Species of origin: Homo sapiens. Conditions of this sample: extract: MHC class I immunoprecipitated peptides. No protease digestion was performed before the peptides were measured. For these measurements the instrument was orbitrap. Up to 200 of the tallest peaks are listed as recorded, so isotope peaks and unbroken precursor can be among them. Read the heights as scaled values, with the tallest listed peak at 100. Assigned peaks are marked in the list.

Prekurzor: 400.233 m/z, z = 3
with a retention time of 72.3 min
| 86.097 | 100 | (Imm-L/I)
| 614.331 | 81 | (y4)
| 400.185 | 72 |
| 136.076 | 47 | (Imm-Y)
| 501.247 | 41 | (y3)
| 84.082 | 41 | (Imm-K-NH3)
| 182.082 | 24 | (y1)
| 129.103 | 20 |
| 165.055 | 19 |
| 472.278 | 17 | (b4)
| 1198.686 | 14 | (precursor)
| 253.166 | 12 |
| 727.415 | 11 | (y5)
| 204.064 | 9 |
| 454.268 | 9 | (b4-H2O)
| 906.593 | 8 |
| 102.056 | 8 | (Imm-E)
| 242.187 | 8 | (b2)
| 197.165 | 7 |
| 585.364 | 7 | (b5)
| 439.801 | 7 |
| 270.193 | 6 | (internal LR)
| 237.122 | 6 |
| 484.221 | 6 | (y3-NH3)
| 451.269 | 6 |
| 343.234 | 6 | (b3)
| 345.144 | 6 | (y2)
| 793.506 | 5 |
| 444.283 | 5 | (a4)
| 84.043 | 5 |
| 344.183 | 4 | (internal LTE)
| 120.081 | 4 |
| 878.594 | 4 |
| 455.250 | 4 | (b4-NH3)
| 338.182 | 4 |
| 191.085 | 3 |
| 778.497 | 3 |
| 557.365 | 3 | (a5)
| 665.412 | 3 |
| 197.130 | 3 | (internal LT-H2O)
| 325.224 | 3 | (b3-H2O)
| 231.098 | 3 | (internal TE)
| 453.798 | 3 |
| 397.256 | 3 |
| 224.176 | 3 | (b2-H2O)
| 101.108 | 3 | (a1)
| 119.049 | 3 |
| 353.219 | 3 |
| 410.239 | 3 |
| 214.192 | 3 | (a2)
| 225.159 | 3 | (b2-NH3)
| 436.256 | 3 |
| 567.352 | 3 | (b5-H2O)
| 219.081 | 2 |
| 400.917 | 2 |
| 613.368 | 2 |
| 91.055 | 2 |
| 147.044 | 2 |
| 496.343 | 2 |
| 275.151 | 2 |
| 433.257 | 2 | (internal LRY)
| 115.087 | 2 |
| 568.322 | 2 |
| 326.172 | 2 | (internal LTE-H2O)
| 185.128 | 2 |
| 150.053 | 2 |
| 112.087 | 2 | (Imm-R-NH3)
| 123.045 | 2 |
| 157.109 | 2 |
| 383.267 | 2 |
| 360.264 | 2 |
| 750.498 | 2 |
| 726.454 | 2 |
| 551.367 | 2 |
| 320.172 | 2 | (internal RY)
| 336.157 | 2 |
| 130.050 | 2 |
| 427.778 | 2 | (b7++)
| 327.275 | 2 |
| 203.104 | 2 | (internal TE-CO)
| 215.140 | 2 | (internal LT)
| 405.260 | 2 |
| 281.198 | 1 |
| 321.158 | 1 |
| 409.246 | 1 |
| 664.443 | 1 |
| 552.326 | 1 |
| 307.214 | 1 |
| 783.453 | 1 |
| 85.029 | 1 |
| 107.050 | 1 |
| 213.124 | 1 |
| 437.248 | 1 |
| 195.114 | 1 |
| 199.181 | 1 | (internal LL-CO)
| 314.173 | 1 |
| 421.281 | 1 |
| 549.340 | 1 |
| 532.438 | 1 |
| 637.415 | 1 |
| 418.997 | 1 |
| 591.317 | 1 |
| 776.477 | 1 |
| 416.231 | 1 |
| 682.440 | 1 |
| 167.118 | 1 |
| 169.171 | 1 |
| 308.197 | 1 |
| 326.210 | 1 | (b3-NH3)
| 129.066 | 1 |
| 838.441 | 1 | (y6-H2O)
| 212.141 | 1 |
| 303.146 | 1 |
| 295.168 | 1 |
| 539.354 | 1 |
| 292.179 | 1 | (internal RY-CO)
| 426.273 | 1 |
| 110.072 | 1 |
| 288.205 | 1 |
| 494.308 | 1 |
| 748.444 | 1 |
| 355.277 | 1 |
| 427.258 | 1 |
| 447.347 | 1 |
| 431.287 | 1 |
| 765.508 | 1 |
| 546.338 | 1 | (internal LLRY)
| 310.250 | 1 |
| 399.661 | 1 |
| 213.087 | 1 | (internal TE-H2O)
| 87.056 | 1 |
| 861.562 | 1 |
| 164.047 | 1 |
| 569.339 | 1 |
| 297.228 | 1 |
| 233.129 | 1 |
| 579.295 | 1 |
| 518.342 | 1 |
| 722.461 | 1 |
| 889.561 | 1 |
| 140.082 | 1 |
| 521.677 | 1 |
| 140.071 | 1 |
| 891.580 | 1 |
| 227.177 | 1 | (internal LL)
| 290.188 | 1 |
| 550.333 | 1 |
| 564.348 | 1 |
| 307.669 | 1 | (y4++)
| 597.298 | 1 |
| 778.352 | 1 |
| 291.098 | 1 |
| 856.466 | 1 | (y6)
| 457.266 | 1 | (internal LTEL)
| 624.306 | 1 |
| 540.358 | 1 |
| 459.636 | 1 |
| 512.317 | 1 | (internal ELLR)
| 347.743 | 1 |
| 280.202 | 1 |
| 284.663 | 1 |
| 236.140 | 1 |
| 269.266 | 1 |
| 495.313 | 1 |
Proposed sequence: KLTELLRYY
Reliability: 0.99
PTMs: none
Elemental formula: C57H91N13O15
Matched intensity: 61%
Protein match: Sorting nexin-5 (SNX5, Q9Y5X3)
Position in protein: 290-298
Organism: Homo sapiens
Observed mass: 1197.677 Da